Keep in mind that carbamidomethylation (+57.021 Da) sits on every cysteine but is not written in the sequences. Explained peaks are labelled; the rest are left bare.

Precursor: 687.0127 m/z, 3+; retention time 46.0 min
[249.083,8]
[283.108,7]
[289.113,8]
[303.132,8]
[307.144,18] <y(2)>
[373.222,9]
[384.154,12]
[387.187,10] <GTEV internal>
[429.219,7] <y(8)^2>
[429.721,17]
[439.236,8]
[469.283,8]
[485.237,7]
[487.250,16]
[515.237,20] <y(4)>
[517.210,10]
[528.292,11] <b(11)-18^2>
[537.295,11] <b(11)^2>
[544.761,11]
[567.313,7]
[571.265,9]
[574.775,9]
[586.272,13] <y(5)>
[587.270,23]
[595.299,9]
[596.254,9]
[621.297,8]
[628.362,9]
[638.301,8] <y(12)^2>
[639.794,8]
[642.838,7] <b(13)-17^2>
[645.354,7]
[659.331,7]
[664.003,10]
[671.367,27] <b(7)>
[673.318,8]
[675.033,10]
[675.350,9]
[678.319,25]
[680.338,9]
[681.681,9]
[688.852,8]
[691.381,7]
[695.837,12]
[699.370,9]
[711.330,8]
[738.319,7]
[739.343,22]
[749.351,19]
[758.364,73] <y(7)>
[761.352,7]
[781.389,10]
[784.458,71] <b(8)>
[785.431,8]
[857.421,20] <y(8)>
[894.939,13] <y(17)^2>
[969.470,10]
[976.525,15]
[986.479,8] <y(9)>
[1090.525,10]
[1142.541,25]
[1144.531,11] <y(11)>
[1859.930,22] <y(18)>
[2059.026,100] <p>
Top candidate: AKAETGLLMGTEVATAAHCK
Probability: 99%
Modified residues: only the fixed ones | Formula: C86H147N25O29S2 | Bond coverage: 11 of 19 | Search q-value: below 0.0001 | Precursor neutral mass: 2058.016 Da

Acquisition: The sample was taken from Flavobacterium johnsoniae. Conditions of this sample: medium: CYE medium. Protease: trypsin. The instrument in this experiment was timsTOF Pro.